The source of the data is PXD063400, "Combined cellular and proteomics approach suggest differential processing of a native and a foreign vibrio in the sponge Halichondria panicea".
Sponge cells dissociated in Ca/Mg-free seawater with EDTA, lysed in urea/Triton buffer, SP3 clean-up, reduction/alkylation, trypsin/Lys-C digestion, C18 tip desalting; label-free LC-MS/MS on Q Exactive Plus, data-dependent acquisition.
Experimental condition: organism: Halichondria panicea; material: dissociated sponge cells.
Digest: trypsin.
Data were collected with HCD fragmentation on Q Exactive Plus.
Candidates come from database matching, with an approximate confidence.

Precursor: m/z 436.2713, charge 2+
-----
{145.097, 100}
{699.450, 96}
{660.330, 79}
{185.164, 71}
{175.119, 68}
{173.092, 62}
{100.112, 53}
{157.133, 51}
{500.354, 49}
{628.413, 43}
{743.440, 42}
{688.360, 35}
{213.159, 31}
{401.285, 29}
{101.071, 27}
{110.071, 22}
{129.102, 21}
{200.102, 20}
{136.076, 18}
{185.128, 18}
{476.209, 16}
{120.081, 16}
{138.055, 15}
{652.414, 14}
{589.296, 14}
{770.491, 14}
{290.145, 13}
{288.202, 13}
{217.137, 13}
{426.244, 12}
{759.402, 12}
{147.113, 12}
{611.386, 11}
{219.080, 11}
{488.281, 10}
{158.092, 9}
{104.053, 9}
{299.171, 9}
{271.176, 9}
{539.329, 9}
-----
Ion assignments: {"145.10": "a2", "699.45": "y6", "185.16": "int VL-CO", "175.12": "y1", "173.09": "b2", "500.35": "y4", "628.41": "y5", "213.16": "int VL", "401.29": "y3", "101.07": "imm(Q)", "200.10": "int AQ", "770.49": "y7", "288.20": "y2", "611.39": "y5-NH3", "158.09": "y1-NH3", "299.17": "int AQV", "271.18": "y2-NH3"}
Putative IDs:
* TAAQVLLR, probability 99%
Mods: none
Calculated monoisotopic mass: 870.5287 Da
Matched intensity: 56%
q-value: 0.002
Neutral mass: 870.528 Da